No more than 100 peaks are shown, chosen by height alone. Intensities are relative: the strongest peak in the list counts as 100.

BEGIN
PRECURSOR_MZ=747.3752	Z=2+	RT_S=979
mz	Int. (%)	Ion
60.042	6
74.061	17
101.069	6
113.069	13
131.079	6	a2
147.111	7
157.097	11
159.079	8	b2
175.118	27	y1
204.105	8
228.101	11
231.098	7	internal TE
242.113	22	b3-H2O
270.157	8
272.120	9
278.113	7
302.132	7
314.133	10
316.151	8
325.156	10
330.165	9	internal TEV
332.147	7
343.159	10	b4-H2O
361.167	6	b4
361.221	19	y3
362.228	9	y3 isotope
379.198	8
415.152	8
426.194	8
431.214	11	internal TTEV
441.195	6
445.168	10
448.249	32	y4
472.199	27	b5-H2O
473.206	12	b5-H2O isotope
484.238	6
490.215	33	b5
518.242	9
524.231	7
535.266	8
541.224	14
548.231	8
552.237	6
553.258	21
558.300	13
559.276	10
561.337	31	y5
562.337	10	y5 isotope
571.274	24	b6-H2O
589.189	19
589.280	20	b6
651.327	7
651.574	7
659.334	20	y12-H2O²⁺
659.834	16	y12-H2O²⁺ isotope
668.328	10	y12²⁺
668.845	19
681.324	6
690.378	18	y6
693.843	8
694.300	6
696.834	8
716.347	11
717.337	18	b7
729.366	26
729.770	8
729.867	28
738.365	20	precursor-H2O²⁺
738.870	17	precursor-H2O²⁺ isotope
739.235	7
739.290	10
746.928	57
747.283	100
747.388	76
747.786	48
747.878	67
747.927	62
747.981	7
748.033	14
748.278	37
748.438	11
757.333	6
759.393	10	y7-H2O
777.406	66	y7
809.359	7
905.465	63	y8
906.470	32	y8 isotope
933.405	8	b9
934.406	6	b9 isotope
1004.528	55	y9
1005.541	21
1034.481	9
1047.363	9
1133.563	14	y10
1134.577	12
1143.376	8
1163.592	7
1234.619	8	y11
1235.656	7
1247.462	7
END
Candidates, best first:
1. ASTTEVQSELSSVR, probability 99%
Modified residues: none
Monoisotopic mass: 1492.7369 Da
Mass error: -0.7 ppm
Share of listed intensity explained: 40%
Bond coverage: 11 of 13
Protein match: Sperm acrosome associated 1 (SPACA1, A0A9L0SUM9)
Measured neutral mass: 1492.736 Da

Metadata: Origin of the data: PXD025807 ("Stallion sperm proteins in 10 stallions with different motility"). The sample was taken from Equus caballus. Sample conditions: material: spermatozoa; method: reversed-phase UHPLC, positive ESI, Q-TOF, auto MS/MS, label-free. Digestion: trypsin. Fragmentation type: CID.